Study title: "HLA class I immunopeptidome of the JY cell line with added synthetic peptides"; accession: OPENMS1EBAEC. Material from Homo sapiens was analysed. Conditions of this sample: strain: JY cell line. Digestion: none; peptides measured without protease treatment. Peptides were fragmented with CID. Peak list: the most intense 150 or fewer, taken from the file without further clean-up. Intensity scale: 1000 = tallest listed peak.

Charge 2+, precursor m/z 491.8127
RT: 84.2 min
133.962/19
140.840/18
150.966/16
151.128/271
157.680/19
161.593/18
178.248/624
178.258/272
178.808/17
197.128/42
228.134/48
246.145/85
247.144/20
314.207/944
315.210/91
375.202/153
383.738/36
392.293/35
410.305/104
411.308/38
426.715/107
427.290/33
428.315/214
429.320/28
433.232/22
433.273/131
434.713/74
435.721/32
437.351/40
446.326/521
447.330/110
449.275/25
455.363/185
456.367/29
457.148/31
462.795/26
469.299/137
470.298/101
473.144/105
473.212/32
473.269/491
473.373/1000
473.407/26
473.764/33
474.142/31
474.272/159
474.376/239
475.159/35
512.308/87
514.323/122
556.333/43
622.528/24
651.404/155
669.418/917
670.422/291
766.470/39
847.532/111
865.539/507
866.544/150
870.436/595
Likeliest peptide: LILESIPVV
Probability: 99%
Precursor error: -0.2 ppm | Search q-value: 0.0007 | Protein match: Mitogen-activated protein kinase 6 (MAPK6, Q16659) | Neutral mass: 981.611 Da | Order taken from the database: L1-E4
Annotated peaks: 314.207 -> y3 | 315.210 -> y3 isotope | 427.290 -> y4 | 469.299 -> b4 | 514.323 -> y5 | 556.333 -> b5 | 651.404 -> b6-H2O | 669.418 -> b6 | 670.422 -> b6 isotope | 766.470 -> b7 | 847.532 -> b8-H2O | 865.539 -> b8 | 866.544 -> b8 isotope